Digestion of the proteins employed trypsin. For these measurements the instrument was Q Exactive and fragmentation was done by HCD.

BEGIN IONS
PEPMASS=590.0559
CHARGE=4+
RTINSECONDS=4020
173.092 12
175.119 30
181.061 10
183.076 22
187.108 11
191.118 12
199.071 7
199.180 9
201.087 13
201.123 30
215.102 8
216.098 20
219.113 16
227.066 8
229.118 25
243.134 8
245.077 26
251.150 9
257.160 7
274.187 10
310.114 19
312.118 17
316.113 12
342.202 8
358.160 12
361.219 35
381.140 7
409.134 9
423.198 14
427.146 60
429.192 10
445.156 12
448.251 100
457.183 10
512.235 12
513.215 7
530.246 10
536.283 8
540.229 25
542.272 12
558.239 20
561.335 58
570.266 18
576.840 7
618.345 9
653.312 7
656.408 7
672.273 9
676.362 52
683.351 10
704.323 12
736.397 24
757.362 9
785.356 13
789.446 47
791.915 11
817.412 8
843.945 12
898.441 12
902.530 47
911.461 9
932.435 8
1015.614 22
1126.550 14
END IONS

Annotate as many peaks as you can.
y1 +R = 175.119 | y2 +V = 274.187 | y3 +S = 361.219 | y4 +S = 448.251 | y5 +L = 561.335 | y6 +D = 676.362 | y7 +L = 789.446 | y8 +I = 902.530 | y9 +L = 1015.614 | y10^2+ +H = 576.840 | y13^2+ +FGD = 736.397 | y15^2+ +SQ = 843.945 | b2 +EA = 201.087 | b4 +ED = 445.156 | b5 +L = 558.239 | y2-17 = 257.160 | y14-17^2+ = 791.915 | b2-18 = 183.076 | b3-18 = 312.118 | b4-18 = 427.146 | b5-18 = 540.229 | b6-18 = 653.312 | a2 = 173.092 | a5 = 530.246 | internal-SV = 187.108 | internal-LS = 201.123 | internal-SQ = 216.098 | internal-ED-18 = 227.066 | internal-DL = 229.118 | internal-ED = 245.077 | internal-HL = 251.150 | internal-GDH = 310.114 | internal-AED = 316.113 | internal-DLL = 342.202 | internal-EDL = 358.160 | internal-GDHL = 423.198 | internal-FGDH = 457.183

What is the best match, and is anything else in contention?
EAEDLLSQFGDHLILDLSSVR [firm, 99%]

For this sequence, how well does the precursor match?
Using the theoretical m/z of 590.0550, one obtains an error of +1.5 ppm.

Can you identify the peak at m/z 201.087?
You are looking at b2 at m/z 201.087, which corresponds to the first 2 residues (EA), charge 1+.

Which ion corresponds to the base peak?
The ion y4 gives the peak at m/z 448.251; it corresponds to the last 4 residues (SSVR), charge 1+.